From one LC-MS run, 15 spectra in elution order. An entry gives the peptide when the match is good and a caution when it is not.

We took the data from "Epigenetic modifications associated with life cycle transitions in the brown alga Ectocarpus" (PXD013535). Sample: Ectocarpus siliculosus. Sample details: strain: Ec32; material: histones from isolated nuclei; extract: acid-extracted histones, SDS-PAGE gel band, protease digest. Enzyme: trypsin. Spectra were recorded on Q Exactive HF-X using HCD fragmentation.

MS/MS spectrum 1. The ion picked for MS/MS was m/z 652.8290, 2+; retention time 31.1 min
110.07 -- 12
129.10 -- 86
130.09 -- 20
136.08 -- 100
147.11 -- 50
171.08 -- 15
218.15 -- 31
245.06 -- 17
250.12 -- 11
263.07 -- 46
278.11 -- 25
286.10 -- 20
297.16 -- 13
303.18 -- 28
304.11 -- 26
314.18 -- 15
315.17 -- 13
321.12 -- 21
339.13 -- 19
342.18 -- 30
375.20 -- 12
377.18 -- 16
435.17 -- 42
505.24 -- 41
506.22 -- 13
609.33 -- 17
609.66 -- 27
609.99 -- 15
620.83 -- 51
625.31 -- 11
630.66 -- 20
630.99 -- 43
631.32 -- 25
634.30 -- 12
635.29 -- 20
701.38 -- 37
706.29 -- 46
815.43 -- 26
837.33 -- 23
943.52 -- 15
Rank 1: [+27.9949]-SM[+15.9949]VKNPETNLK
Certainty: 80%
Next best: S[+27.9949]M[+15.9949]VKNPETNLK (10%)
Fragment assignments, assuming the first: 129.10: y1-18, 130.09: y1-17, 147.11: y1, 245.06: b2-18, 263.07: b2, 620.83: parent-64(2+), 701.38: y6, 815.43: y7, 943.52: y8

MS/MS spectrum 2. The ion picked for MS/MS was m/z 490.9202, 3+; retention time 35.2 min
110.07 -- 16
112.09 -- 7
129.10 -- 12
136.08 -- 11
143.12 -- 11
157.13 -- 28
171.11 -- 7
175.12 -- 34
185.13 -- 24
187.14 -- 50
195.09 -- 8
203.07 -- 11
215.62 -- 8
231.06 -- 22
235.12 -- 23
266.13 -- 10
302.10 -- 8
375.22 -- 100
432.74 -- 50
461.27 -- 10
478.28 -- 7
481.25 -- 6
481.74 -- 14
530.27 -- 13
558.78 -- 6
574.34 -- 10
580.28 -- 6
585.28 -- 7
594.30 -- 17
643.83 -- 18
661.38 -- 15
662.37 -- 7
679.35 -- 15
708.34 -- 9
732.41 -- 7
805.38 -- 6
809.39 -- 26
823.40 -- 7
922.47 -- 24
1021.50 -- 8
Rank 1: TIPHATVGIEC[+57.0215]GSK selected as M+1
Certainty: 60%
Fragment assignments: 110.07: imm H, 129.10: y1-18, 187.14: a2, 1021.50: y10

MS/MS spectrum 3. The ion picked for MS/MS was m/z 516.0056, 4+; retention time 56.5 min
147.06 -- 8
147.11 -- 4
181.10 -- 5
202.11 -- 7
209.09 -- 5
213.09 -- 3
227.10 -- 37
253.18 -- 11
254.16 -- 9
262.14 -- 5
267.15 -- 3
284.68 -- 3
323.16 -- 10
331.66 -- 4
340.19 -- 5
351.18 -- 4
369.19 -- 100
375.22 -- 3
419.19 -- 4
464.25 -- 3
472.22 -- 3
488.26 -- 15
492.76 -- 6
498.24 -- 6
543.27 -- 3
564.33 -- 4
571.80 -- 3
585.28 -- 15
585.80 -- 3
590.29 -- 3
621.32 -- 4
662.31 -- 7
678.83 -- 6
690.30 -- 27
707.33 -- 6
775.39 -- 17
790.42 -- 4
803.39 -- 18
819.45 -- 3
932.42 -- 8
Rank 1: IRFFPEHGWADNTNLDK selected as M+1
Certainty: 90%
Fragment assignments: 147.11: y1, 262.14: y2, 375.22: y3, 464.25: b7(2+), 492.76: b8(2+), 564.33: b4, 585.80: b9(2+), 621.32: b10(2+), 678.83: b11(2+), 790.42: b6

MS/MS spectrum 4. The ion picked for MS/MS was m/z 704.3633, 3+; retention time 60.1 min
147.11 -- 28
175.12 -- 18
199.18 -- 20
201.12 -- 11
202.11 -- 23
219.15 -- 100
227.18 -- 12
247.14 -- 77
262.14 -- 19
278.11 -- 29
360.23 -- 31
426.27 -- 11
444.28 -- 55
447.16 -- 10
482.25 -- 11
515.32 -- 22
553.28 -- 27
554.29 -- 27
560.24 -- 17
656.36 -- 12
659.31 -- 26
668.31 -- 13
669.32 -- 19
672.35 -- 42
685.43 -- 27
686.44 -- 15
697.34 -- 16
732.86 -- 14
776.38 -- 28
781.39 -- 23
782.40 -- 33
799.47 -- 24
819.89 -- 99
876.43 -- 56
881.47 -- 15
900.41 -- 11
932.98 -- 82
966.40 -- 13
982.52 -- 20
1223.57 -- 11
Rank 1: FVLLSSAAVTRPNW[+3.9949]SSEDK
Certainty: 80%
Fragment assignments: 147.11: y1, 199.18: int(LL-28), 201.12: int(LS), 219.15: a2, 227.18: int(LL), 247.14: b2, 262.14: y2, 278.11: int(W[+3.9949]S), 360.23: b3, 697.34: y12(2+), 732.86: y13(2+), 776.38: y14(2+), 819.89: y15(2+), 876.43: y16(2+), 932.98: y17(2+), 982.52: y18(2+), 1223.57: y10

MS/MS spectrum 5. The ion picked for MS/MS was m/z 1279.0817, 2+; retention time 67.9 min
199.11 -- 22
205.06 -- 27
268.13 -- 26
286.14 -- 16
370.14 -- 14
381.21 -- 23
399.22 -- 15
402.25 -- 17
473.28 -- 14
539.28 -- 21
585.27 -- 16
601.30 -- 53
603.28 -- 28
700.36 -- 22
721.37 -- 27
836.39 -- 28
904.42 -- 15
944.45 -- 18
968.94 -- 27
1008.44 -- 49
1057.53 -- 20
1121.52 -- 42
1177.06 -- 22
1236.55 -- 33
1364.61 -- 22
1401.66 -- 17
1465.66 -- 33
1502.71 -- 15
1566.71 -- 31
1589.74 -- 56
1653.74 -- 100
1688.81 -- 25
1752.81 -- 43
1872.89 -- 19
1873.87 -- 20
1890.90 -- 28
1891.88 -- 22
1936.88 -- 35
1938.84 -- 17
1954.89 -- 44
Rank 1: GMPTSLW[+31.9898]VSTTQDLGDDM[+15.9949]TANLR
Certainty: 65%
Next best: GM[+31.9898]PTSLWVSTTQDLGDDM[+15.9949]TANLR (20%)
Fragment assignments, assuming the first: 199.11: int(PT), 268.13: int(PTS-18), 286.14: int(PTS), 399.22: int(PTSL), 402.25: y3, 473.28: y4, 721.37: y6, 836.39: y7, 904.42: b8, 944.45: y9-64, 1008.44: y9, 1057.53: y10-64, 1121.52: y10, 1236.55: y11, 1364.61: y12, 1401.66: y13-64, 1465.66: y13, 1502.71: y14-64, 1566.71: y14, 1589.74: y15-64, 1653.74: y15, 1688.81: y16-64, 1752.81: y16

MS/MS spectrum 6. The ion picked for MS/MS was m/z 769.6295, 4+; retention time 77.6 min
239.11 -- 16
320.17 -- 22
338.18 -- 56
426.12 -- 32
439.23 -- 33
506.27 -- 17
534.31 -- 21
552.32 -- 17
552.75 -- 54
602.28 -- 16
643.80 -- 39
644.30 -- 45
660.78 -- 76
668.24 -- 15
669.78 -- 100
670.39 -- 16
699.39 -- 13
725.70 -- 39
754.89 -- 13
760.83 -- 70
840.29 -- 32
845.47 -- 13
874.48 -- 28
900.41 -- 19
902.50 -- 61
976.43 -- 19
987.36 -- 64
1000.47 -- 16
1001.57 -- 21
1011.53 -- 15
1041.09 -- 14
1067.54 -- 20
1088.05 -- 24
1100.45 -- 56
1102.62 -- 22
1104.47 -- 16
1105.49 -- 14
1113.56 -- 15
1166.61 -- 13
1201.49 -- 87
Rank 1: PGPFSVAEDPGDFHIFNVHHGFPEGLVR selected as M+1
Certainty: 60%
Fragment assignments: 506.27: y9(2+), 670.39: y6, 725.70: y19(3+), 754.89: y13(2+), 874.48: y8, 900.41: b9, 1011.53: y9, 1088.05: y19(2+)

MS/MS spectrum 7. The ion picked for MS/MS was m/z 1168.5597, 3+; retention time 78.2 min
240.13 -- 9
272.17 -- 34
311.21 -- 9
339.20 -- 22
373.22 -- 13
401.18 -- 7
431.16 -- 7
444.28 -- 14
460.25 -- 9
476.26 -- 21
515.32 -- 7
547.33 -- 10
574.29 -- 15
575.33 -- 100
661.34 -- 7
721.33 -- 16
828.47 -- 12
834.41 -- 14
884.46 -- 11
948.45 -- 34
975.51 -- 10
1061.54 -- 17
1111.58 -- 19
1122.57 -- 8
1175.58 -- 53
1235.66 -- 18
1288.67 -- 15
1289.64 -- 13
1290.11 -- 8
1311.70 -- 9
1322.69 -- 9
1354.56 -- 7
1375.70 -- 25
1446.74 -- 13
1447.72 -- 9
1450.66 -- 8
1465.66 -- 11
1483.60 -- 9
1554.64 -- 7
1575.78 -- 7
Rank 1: HVPAAVPGVM[+31.9898]FLSGGMSEEEASINLNLM[+15.9949]NSTPR
Certainty: 50%
Next best: HVPAAVPGVMFLSGGM[+31.9898]SEEEASINLNLM[+15.9949]NSTPR (35%)
Fragment assignments, assuming the first: 240.13: int(PAA), 272.17: y2, 339.20: int(VPAA), 373.22: y3, 460.25: y4, 476.26: b5, 547.33: a6, 574.29: y5, 575.33: b6, 721.33: y6, 828.47: b9, 834.41: y7, 884.46: y8-64, 948.45: y8, 1061.54: y9, 1111.58: y10-64, 1175.58: y10, 1288.67: y11, 1311.70: y12-64, 1375.70: y12, 1446.74: y13, 1575.78: y14

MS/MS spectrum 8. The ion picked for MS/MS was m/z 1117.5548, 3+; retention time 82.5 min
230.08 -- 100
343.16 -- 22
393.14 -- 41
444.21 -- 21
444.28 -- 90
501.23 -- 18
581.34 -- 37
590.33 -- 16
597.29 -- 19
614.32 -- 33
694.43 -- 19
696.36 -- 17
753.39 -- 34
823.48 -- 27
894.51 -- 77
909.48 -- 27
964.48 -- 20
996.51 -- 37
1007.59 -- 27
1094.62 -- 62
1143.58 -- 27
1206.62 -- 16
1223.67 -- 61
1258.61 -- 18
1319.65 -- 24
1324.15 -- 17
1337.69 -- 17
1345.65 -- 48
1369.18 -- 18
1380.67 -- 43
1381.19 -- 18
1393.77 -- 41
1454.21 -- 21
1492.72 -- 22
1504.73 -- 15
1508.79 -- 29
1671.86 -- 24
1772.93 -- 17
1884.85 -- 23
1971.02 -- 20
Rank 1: NN[+0.9840]ITGLVDYM[+15.9949]KNPTTYDGLESIAEIHPSIK
Certainty: 80%
Next best: N[+0.9840]NITGLVDYM[+15.9949]KNPTTYDGLESIAEIHPSIK (15%)
Fragment assignments, assuming the first: 230.08: b2, 343.16: b3, 444.21: b4, 444.28: y4, 501.23: b5, 581.34: y5, 597.29: b6-17, 614.32: b6, 694.43: y6, 696.36: b7-17, 823.48: y7, 894.51: y8, 1007.59: y9, 1094.62: y10, 1223.67: y11, 1319.65: y23(2+), 1369.18: y24(2+), 1380.67: b12, 1393.77: y13, 1454.21: b26(2+), 1508.79: y14, 1671.86: y15, 1772.93: y16, 1971.02: y18

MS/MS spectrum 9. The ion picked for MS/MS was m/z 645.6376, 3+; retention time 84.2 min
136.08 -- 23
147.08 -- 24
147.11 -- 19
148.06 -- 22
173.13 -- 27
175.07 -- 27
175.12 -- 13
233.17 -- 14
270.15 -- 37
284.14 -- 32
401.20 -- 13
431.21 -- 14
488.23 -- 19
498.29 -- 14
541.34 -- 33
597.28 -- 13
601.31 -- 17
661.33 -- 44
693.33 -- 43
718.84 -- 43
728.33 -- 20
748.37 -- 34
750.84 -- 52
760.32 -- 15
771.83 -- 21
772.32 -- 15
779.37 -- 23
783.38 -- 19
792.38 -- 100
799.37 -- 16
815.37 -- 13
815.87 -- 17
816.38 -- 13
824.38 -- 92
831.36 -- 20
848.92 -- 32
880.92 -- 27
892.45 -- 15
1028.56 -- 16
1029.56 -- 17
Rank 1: unknown

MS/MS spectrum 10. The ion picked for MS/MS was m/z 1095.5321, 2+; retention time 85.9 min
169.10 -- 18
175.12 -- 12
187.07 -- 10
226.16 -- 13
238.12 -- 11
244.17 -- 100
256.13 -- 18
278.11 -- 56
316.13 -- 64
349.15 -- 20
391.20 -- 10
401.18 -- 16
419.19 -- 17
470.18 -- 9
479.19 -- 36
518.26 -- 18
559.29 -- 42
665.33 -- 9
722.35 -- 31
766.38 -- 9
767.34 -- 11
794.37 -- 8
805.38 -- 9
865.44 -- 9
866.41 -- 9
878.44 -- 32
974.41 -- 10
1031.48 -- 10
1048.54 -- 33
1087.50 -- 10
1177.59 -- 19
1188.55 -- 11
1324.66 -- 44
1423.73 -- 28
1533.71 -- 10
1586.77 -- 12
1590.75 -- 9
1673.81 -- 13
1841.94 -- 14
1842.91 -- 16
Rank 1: YNAPASYVFEGIGVYPW[+31.9898]PK
Certainty: 90%
Fragment assignments: 169.10: int(AP), 187.07: int(EG), 226.16: y2-18, 238.12: int(PAS-18), 244.17: y2, 256.13: int(PAS), 278.11: b2, 316.13: int(PW[+31.9898]), 349.15: b3, 419.19: int(PASY), 479.19: int(YPW[+31.9898]), 518.26: int(PASYV), 559.29: y4, 665.33: int(PASYVF), 722.35: y5, 767.34: b7, 866.41: b8, 878.44: y7, 1048.54: y9, 1177.59: y10, 1324.66: y11, 1423.73: y12, 1586.77: y13, 1673.81: y14

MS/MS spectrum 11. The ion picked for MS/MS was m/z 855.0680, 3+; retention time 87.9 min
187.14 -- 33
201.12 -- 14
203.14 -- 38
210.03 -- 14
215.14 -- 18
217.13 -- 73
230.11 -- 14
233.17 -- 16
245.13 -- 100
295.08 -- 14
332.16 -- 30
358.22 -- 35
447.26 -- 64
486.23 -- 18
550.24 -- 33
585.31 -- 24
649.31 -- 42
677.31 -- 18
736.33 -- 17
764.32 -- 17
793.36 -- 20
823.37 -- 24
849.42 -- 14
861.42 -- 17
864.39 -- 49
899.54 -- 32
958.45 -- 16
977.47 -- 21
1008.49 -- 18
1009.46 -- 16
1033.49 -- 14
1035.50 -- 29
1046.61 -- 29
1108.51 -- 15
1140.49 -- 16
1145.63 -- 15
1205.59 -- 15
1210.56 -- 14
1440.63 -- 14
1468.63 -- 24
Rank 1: LAM[+31.9898]MAVSGALTQM[+15.9949]AMFGHGYPFLA
Certainty: 45%
Next best: LAMM[+31.9898]AVSGALTQM[+15.9949]AMFGHGYPFLA (40%)
Fragment assignments, assuming the first: 203.14: y2, 447.26: y4, 550.24: b5, 649.31: b6, 736.33: b7, 793.36: b8, 861.42: y8, 864.39: b9, 977.47: b10, 1008.49: y9, 1108.51: y21(2+), 1210.56: y11, 1468.63: y13-17

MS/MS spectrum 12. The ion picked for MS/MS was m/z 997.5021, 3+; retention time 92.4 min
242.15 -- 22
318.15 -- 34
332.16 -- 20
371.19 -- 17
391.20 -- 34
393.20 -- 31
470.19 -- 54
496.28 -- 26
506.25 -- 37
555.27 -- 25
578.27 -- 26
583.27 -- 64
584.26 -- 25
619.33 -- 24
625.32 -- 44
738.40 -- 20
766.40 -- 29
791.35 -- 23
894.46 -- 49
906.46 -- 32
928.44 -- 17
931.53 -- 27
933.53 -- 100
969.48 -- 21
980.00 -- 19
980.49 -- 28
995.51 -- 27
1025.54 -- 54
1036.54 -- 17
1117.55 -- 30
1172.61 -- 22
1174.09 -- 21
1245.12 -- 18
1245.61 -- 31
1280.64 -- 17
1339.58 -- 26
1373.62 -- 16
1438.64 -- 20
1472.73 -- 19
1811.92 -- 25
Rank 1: VAM[+15.9949]LAAAGW[+31.9898]IFPEIYHFPGNTVLGPDR
Certainty: 40%
Fragment assignments: 318.15: b3, 906.46: y16(2+), 980.00: y17(2+), 1025.54: y10, 1036.54: y18(2+), 1117.55: b20(2+), 1172.61: y11, 1174.09: y20(2+), 1245.12: y22(2+), 1280.64: y23(2+), 1472.73: y13, 1811.92: y16

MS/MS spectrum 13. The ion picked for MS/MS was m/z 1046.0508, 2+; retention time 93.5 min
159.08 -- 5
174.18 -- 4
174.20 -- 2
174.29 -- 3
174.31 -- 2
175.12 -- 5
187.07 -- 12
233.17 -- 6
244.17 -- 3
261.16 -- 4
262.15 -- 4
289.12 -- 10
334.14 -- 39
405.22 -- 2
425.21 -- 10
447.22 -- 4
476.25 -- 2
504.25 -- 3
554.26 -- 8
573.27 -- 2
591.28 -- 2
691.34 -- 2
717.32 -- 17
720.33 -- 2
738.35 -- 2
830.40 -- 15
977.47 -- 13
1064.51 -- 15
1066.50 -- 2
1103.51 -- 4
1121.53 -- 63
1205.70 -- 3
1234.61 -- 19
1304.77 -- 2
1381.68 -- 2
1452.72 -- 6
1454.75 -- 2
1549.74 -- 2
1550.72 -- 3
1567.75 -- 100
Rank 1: unidentified

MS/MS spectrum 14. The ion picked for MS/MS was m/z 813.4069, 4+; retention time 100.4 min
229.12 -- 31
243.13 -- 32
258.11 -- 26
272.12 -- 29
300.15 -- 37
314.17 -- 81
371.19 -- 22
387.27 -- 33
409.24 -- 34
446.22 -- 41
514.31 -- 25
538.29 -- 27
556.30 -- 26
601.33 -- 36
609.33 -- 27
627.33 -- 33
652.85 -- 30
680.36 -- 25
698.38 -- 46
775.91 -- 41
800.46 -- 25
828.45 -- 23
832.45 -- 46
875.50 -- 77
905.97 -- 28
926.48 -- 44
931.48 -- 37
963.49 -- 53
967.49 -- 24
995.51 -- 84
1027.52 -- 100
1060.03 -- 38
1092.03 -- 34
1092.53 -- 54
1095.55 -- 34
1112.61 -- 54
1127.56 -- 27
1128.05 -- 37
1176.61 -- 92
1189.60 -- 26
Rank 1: EALLEAALDAAEGADMLM[+31.9898]VKPGM[+15.9949]PYLDVIR
Certainty: 15%
Next best: EALLEAALDAAEGADM[+31.9898]LMVKPGM[+15.9949]PYLDVIR (10%); EALLEAALDAAEGADM[+31.9898]LMVKP[+15.9949]GMPYLDVIR (10%)
Fragment assignments, assuming the first: 229.12: int(LD), 243.13: int(LE), 258.11: int(DAA), 272.12: int(EAA), 300.15: int(ALD), 314.17: b3, 371.19: int(AALD), 387.27: y3, 409.24: b4-18, 538.29: b5-18, 556.30: b5, 609.33: b6-18, 627.33: b6, 652.85: y11(2+), 680.36: b7-18, 698.38: b7, 875.50: y7, 905.97: y15(2+), 926.48: b9, 931.48: y16-64(2+), 963.49: y16(2+), 995.51: y18-64(2+), 1027.52: y18(2+), 1060.03: y19-64(2+), 1092.03: y19(2+), 1092.53: y19(2+)+i, 1095.55: y20-64(2+), 1112.61: y10-64, 1127.56: y20(2+), 1176.61: y10

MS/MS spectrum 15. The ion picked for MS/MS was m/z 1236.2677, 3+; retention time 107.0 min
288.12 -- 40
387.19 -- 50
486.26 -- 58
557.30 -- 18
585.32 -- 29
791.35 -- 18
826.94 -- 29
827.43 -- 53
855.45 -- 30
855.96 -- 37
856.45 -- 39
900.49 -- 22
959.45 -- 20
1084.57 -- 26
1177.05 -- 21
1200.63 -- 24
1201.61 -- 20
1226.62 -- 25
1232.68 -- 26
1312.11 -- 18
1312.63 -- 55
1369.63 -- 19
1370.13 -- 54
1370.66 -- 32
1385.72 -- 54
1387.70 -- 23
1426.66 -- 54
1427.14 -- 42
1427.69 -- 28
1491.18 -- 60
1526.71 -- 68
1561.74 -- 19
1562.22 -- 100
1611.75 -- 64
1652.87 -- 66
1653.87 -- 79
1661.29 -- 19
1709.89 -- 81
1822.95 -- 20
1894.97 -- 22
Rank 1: unidentified